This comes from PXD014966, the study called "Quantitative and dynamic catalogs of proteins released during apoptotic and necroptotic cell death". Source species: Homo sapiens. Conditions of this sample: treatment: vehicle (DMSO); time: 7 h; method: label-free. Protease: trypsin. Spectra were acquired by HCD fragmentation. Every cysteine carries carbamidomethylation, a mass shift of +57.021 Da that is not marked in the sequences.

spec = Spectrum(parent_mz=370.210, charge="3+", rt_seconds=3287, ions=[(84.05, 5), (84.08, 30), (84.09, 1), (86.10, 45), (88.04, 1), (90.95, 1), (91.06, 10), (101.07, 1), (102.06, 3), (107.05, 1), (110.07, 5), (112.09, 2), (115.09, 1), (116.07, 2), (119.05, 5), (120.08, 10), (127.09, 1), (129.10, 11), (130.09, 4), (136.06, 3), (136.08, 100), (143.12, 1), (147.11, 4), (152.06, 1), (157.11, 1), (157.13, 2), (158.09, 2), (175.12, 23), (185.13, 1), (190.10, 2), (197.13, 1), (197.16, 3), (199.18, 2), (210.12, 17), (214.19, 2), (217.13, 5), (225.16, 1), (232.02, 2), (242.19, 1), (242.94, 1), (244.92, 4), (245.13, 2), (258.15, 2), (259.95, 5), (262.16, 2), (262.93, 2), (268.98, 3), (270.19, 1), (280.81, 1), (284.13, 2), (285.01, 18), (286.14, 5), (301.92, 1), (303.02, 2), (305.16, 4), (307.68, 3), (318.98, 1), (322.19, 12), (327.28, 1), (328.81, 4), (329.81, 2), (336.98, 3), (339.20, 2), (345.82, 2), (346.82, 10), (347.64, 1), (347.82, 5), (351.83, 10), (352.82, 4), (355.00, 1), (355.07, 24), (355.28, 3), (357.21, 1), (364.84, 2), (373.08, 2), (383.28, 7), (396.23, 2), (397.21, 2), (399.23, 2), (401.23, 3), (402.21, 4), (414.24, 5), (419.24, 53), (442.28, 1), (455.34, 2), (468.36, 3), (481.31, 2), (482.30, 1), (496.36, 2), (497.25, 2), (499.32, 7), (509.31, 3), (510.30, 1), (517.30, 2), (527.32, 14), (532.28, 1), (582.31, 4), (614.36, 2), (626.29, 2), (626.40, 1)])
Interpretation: KLN[Deamidated]GLYPFR
Assignment confidence: confident
Formula: C53H81N13O13; Theoretical neutral mass: 1107.6077 Da; Explained intensity: 62%; Bonds covered: 7 of 8; Measured neutral mass: 1107.608 Da
Explained peaks: 84.08 K-NH3 immonium, 86.10 L/I immonium, 112.09 R-NH3 immonium, 120.08 F immonium, 136.08 Y immonium, 157.11 y1-H2O+, 158.09 y1-NH3+, 175.12 y1+, 210.12 y3++, 214.19 a2+, 217.13 int. PF-CO, 225.16 b2-NH3+, 242.19 b2+, 245.13 int. PF, 286.14 int. LN[Deamidated]G, 305.16 y2-NH3+, 322.19 y2+, 339.20 b3-H2O+, 357.21 b3+, 396.23 b4-H2O+, 397.21 b4-NH3+, 399.23 int. LN[Deamidated]GL, 401.23 y3-H2O+, 402.21 y3-NH3+, 414.24 b4+, 419.24 y3+, 499.32 a5+, 509.31 b5-H2O+, 527.32 b5+, 582.31 y4+